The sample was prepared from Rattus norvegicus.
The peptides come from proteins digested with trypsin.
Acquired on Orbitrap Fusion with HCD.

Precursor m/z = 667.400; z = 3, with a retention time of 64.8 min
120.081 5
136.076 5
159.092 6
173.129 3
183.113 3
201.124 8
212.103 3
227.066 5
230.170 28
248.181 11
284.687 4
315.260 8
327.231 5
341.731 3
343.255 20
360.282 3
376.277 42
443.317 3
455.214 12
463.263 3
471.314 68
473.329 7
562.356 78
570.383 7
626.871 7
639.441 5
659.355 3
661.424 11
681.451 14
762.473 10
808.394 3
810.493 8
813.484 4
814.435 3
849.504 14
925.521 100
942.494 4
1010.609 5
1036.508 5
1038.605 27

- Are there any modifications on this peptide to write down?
  Yes. Modification entry: a TMT 6/10/11-plex tag on the N-terminus and a TMT 6/10/11-plex tag on K13.

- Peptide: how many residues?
  It contains 13 residues.

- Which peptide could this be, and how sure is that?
  (tmt)-IQPLEDIISTVWK(tmt) (0.99)

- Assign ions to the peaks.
  376.277,y1
562.356,y2
661.424,y3
762.473,y4
849.504,y5
343.255,b1
471.314,b2
681.451,b4
810.493,b5
925.521,b6
1038.605,b7
315.260,a1
443.317,a2
1010.609,a7
173.129,int(IS-CO)
183.113,int(IS-H2O)
201.124,int(IS)
455.214,int(PLED)
159.092,imm. W
230.170,intact tag

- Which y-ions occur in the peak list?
  y1, y2, y3, y4 and y5.